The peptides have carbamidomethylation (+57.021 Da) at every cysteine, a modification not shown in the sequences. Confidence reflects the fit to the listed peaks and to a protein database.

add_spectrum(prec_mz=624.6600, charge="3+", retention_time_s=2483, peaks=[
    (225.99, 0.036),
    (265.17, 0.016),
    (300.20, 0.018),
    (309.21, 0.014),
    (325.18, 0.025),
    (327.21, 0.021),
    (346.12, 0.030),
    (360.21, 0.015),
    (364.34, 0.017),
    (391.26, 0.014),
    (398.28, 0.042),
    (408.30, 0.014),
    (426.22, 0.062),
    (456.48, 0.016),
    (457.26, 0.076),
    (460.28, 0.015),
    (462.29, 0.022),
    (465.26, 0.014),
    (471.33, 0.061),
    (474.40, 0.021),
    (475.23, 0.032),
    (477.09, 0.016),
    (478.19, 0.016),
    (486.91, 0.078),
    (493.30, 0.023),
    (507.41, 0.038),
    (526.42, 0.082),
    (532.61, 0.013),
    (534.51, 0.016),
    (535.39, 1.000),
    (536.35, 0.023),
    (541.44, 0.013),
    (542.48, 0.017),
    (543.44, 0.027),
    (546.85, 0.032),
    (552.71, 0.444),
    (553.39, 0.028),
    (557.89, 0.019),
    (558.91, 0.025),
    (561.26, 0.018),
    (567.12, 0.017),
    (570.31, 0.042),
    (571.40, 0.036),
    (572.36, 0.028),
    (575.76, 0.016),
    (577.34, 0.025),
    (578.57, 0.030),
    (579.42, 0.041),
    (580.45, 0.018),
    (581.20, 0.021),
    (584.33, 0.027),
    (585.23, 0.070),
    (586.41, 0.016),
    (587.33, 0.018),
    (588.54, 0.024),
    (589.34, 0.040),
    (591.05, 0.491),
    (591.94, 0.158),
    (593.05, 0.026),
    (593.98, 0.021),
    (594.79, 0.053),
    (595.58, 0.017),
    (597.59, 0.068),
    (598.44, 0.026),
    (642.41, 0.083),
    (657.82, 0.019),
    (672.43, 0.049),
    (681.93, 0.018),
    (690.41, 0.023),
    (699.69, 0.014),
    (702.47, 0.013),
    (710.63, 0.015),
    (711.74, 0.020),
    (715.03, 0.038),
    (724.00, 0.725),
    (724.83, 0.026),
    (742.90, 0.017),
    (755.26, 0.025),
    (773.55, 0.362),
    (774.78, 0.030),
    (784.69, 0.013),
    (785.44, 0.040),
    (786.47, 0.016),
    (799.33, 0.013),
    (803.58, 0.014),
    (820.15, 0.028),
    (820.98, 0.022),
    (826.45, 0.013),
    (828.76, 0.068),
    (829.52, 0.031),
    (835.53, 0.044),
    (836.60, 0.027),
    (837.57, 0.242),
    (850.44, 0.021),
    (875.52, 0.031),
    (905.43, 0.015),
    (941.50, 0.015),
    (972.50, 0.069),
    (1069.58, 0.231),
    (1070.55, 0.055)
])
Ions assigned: 327.21 -> b3 | 426.22 -> b4 | 475.23 -> y4-H2O | 486.91 -> y8++ | 493.30 -> y4 | 526.42 -> y9-H2O++ | 535.39 -> y9++ | 589.34 -> b5 | 591.05 -> y15+++ | 642.41 -> y11++ | 724.00 -> y12++ | 773.55 -> y13++ | 785.44 -> b7-H2O | 786.47 -> b7-H2O iso1 | 837.57 -> y14++ | 875.52 -> y7 | 972.50 -> y8 | 1069.58 -> y9 | 1070.55 -> y9 iso1
Suggested sequence: TPQVYTIPPPREQMSK (prob. 99%)
PTMs: none | Molecular formula: C83H134N22O25S | Theoretical neutral mass: 1870.9611 Da | Error: -1.6 ppm | Explained intensity: 58% | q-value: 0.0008 | Observed mass: 1870.958 Da | Order not shown by the fragments: T6-I7, P10-E12, Q13-K16

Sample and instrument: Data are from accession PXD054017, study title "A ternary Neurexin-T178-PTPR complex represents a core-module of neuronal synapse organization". The study's record names Mus musculus and Rattus norvegicus. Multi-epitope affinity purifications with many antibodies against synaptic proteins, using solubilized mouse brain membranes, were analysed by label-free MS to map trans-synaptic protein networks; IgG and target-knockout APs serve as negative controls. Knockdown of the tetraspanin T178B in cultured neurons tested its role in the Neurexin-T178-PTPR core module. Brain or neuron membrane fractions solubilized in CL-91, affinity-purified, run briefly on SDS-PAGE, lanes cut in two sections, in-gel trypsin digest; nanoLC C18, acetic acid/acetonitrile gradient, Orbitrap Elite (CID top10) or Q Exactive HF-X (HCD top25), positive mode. Conditions of this sample: material: brain membrane fraction; treatment: affinity purification with anti-NLGN3; method: Orbitrap Elite, CID top10. Peptides were produced with trypsin as the protease. The data were collected using CID fragmentation. Fragment m/z values are accurate only to about 0.5.